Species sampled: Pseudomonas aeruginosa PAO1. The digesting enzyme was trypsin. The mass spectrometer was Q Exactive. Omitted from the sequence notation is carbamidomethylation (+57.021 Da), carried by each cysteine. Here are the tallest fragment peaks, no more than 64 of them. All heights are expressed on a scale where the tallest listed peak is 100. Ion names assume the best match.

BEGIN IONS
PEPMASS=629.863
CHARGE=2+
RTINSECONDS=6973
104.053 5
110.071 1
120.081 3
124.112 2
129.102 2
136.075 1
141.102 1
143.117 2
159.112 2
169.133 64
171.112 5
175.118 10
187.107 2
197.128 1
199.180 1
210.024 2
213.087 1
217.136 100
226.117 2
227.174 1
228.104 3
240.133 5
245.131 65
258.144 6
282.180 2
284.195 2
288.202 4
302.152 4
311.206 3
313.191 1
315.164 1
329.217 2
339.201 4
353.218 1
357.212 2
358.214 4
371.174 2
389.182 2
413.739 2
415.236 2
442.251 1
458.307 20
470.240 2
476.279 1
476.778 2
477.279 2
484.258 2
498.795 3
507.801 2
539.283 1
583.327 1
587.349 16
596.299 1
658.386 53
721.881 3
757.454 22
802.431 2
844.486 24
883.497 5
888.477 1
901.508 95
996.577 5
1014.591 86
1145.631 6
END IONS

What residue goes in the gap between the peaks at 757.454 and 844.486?
The gap is 87.032, which matches serine (S), residue mass 87.032.

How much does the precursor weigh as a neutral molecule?
Taking the proton mass 1.00728 off the m/z and then multiplying by 2 gives 1257.711 Da.

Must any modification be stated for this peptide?
No modification to report.

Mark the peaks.
y1 = 175.118; y2 = 288.202; y4 = 458.307; y5 = 587.349; y6 = 658.386; y7 = 757.454; y8 = 844.486; y9 = 901.508; y10 = 1014.591; y10^2 = 507.801; y11 = 1145.631; b2 = 245.131; b3 = 358.214; b4 = 415.236; y8-H2O^2 = 413.739; y9-H2O = 883.497; y9-H2O^2 = 442.251; y10-H2O = 996.577; y10-H2O^2 = 498.795; b5-H2O = 484.258; b6-H2O = 583.327; a2 = 217.136; int(LG-CO) = 143.117; int(SV-CO) = 159.112; int(LG) = 171.112; int(SV) = 187.107; int(LI-CO) = 199.180; int(LI) = 227.174; int(LGS-H2O) = 240.133; int(LGS) = 258.144; int(GLI) = 284.195; int(MLG) = 302.152; int(GSVA) = 315.164; int(LGSV) = 357.212; int(MLGS) = 389.182; imm M = 104.053

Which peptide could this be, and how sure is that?
1. LMLGSVAEGLIR (prob. 99%)

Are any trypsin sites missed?
None present.

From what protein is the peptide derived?
UspA domain-containing protein (PA3309, Q9HYT5), residues 128 to 139.

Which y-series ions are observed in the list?
y1, y2, y4, y5, y6, y7, y8, y9, y10 and y11.